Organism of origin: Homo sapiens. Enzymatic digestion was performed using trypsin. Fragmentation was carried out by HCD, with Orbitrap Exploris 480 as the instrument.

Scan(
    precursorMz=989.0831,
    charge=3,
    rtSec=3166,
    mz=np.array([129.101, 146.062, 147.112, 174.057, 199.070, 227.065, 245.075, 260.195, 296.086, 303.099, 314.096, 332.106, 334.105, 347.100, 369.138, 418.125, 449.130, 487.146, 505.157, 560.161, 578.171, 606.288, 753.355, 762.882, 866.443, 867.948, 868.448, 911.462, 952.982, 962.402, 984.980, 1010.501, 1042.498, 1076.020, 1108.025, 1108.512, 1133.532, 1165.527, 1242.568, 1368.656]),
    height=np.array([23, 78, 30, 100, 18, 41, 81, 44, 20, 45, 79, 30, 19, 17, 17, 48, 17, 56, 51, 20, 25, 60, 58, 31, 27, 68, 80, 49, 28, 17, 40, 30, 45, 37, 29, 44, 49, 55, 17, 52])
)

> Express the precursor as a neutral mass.
First m/z − 1.00728, then × 3: 2964.227 Da.

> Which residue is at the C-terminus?
K, lysine.

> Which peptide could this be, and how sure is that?
1. (ac)-MEDSMDMDM(ox)SPLRPQNYLFGC(cam)ELK - 98%

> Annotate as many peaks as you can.
mz,ion
129.10,y1-H2O
146.06,a1
147.11,y1
174.06,b1
227.07,int ED-H2O
245.08,int ED
260.20,y2
303.10,b2
314.10,int EDS-H2O
332.11,int EDS
334.11,int DSM
347.10,int GC(cam)E
418.13,b3
449.13,int DSMD
487.15,b4-H2O
505.16,b4
606.29,y5
753.36,y6
762.88,y12++
866.44,y7
867.95,y14++
868.45,y14++ iso1
911.46,y15++
952.98,y16-CH4SO++
984.98,y16++
1010.50,y17-CH4SO++
1042.50,y17++
1133.53,y19-CH4SO++
1165.53,y19++
1368.66,y11

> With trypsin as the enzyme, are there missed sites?
It has none.